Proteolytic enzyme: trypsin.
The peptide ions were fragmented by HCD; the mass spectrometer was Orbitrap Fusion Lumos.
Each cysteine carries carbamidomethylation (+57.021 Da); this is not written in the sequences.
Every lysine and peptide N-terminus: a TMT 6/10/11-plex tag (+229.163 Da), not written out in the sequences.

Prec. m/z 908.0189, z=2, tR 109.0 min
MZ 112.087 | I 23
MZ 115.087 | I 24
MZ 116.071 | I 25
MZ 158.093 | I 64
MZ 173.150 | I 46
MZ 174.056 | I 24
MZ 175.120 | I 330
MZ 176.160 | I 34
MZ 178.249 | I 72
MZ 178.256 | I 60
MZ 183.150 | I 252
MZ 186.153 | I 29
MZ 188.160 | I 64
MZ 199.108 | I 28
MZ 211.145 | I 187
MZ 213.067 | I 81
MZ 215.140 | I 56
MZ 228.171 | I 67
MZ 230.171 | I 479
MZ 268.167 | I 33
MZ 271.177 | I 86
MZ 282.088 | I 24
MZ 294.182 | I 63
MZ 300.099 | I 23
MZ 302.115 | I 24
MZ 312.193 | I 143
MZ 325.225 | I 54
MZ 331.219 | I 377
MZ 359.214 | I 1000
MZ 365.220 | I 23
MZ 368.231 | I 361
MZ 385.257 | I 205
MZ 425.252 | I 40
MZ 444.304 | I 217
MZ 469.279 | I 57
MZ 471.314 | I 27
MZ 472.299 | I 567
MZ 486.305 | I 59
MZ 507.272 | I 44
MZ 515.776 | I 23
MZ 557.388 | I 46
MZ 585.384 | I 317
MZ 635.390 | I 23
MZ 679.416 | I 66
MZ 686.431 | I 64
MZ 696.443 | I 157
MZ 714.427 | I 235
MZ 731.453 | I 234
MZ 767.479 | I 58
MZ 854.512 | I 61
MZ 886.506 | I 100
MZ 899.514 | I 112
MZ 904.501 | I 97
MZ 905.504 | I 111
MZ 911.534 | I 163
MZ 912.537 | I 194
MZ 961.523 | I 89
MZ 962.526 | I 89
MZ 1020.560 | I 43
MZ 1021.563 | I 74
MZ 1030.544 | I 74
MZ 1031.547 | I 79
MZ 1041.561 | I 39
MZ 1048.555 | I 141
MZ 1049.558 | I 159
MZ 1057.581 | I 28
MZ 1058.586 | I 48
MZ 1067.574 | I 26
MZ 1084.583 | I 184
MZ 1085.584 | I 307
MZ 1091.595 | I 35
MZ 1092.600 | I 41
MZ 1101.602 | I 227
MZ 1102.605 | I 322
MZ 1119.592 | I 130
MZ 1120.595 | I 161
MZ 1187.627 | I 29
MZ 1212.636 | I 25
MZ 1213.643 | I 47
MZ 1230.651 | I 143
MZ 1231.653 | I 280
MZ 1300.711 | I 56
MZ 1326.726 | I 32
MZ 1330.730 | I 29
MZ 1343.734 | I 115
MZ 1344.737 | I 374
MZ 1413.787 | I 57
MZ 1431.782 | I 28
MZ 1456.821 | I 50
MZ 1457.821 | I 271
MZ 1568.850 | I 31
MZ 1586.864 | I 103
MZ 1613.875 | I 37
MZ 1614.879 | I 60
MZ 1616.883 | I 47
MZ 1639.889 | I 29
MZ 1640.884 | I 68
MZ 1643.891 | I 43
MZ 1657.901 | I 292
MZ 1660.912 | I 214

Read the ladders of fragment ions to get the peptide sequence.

Neutral precursor mass: 1814.023 Da, from m/z 908.0189 at charge 2+.

Starting from water plus a proton (19.018), the y series reads from the C-terminus:
y1 175.120: +156.102 = R
y3 385.257: +210.137 = a mass that would fit L/I + P
y4 486.305: +101.048 = T
y6 696.443: +210.138 = a mass that would fit L/I + P
y7 767.479: +71.036 = A
y8 854.512: +87.033 = S
y9 911.534: +57.022 = G
y10 1101.602: +190.068 = W(+3.99)
y11 1230.651: +129.049 = E
y12 1343.734: +113.083 = L/I
y13 1456.821: +113.087 = L/I
Whole peptide (MH+) minus the last y ion: 358.21 = E with the terminal +229.16

b ions in order from the N-terminus, measured from a proton (1.007):
b1 359.214: +358.207 = E with the terminal +229.16
b2 472.299: +113.085 = L/I
b3 585.384: +113.085 = L/I
b4 714.427: +129.043 = E
b5 904.501: +190.074 = W(+3.99)
b6 961.523: +57.022 = G
b7 1048.555: +87.032 = S
b8 1119.592: +71.037 = A

These steps get as far as ELLEW(+3.99)GSA{210.138}T{210.137}R, leaving the gaps open. L stands for leucine or isoleucine, which have the same mass.

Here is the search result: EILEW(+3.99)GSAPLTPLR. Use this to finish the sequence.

PL accounts for the 210.138 gap (calc. 210.137).
PL accounts for the 210.137 gap (calc. 210.137).
The whole peptide comes to 1814.014 Da, against 1814.023 measured.

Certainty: 90%
Marked peaks: 112.087 = Imm-R-17, 158.093 = y(1)-17, 175.120 = y(1), 183.150 = int PL-28, 199.108 = int TP, 211.145 = int PL, 215.140 = int LT, 230.171 = intact tag, 271.177 = y(2)-17, 294.182 = int PLT-18, 312.193 = int PLT, 331.219 = a(1), 359.214 = b(1), 368.231 = y(3)-17, 385.257 = y(3), 444.304 = a(2), 469.279 = y(4)-17, 472.299 = b(2), 486.305 = y(4), 557.388 = a(3), 585.384 = b(3), 679.416 = y(6)-17, 686.431 = a(4), 696.443 = y(6), 714.427 = b(4), 767.479 = y(7), 854.512 = y(8), 904.501 = b(5), 905.504 = b(5)+i, 911.534 = y(9), 961.523 = b(6), 962.526 = b(6)+i, 1020.560 = a(7), 1030.544 = b(7)-18, 1031.547 = b(7)-18+i, 1048.555 = b(7), 1049.558 = b(7)+i, 1084.583 = y(10)-17, 1091.595 = a(8), 1092.600 = a(8)+i, 1101.602 = y(10), 1119.592 = b(8), 1120.595 = b(8)+i, 1212.636 = y(11)-18, 1230.651 = y(11), 1343.734 = y(12), 1456.821 = y(13)